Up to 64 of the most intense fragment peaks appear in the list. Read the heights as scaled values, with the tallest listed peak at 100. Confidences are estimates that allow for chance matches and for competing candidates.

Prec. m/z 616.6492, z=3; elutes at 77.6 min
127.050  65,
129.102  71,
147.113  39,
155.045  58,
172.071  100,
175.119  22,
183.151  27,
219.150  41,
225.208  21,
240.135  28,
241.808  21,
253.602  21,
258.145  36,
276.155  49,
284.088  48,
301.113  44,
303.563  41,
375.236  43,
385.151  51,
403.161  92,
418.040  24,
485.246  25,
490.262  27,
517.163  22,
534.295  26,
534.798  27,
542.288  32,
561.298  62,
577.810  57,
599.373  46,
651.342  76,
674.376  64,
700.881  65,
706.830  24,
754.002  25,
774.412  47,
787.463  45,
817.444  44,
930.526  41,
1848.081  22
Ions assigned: 172.071 b2, 651.342 y10++, 129.102 y1-H2O, 700.881 y11++, 155.045 b2-NH3, 577.810 y9++, 276.155 y2, 284.088 b3-NH3, 774.412 y12++, 599.373 y5, 301.113 b3, 817.444 y6, 930.526 y7, 147.113 y1, 258.145 y2-H2O, 534.798 y8++ isotope, 534.295 y8++, 485.246 internal-FSHL
Leading candidate: GNEFVFSHLW(+31.99)PLIEK [good, 90%]
Chemical formula: C88H126N20O24; Explained intensity: 52%; Cleavages seen: 11 of 14; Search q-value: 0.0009; Source protein: Isoamyl acetate-hydrolyzing esterase 1 homolog (IAH1, Q3SZ16); Taxon: Bos taurus; Measured neutral mass: 1846.926 Da; Order taken from the database: G1-N2, P11-I13

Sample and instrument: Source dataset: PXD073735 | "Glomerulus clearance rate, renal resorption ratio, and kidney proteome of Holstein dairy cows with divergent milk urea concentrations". Species of origin: Bos taurus. Recorded for this sample: strain: German Holstein; material: kidney cortex and medulla; medium: total mixed ration, 15% crude protein. The proteins underwent trypsin digestion. Recorded on Q Exactive HF.